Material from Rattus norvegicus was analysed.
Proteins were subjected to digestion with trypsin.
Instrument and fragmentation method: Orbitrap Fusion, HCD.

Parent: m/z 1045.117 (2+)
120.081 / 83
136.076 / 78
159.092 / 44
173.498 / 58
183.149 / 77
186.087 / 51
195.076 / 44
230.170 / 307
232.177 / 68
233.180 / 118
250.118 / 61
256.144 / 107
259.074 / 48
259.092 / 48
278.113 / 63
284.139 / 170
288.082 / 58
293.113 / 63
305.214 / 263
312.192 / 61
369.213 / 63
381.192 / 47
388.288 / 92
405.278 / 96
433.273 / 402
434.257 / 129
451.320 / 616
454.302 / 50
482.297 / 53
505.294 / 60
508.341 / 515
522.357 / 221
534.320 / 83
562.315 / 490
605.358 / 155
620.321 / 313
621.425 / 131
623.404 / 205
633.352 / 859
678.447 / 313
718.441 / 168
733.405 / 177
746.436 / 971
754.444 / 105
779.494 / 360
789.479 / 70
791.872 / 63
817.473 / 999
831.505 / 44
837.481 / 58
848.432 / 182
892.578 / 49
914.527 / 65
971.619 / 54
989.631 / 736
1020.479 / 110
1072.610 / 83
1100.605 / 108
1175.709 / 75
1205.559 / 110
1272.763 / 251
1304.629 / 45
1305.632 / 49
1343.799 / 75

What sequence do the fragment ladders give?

The 2+ precursor ion, m/z 1045.117, has neutral mass 2088.219 Da.

We read the y series from the C-terminus, starting from water plus a proton (19.018):
y1 451.320: +432.302 = K(+304.21)
y2 508.341: +57.021 = G
y3 621.425: +113.084 = L/I
y4 678.447: +57.022 = G
y5 779.494: +101.047 = T
y6 892.578: +113.084 = L/I
y7 989.631: +97.053 = P
y8 1175.709: +186.078 = W
y9 1272.763: +97.054 = P
y10 1343.799: +71.036 = A
Interval from the last y ion to the full peptide (MH+): 745.43 = residues left unassigned

b-ion ladder, read starting at the N-terminus, from a single proton (1.007):
b1 433.273: +432.266 = Q with the terminal +304.21
b2 562.315: +129.042 = E
b3 633.352: +71.037 = A
b4 746.436: +113.084 = L/I
b5 817.473: +71.037 = A
b6 914.527: +97.054 = P
b7 1100.605: +186.078 = W

Record: peptide [TMTpro]-QEALAPWPITGLGK[TMTpro], matched; mass 2088.223 Da, calculated. The ladders do not distinguish L from I.

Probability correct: 0.99
Ion assignments: 159.092 is imm W, 256.144 is int(PW-CO), 284.139 is int(PW), 305.214 is tag ion, 312.192 is int(PIT), 369.213 is int(PITG), 381.192 is int(PWP), 405.278 is a1, 433.273 is b1, 451.320 is y1, 482.297 is int(PITGL), 508.341 is y2, 534.320 is a2, 562.315 is b2, 605.358 is a3, 621.425 is y3, 633.352 is b3, 678.447 is y4, 718.441 is a4, 746.436 is b4, 779.494 is y5, 789.479 is a5, 817.473 is b5, 892.578 is y6, 914.527 is b6, 971.619 is y7-H2O, 989.631 is y7, 1072.610 is a7, 1100.605 is b7, 1175.709 is y8, 1272.763 is y9, 1343.799 is y10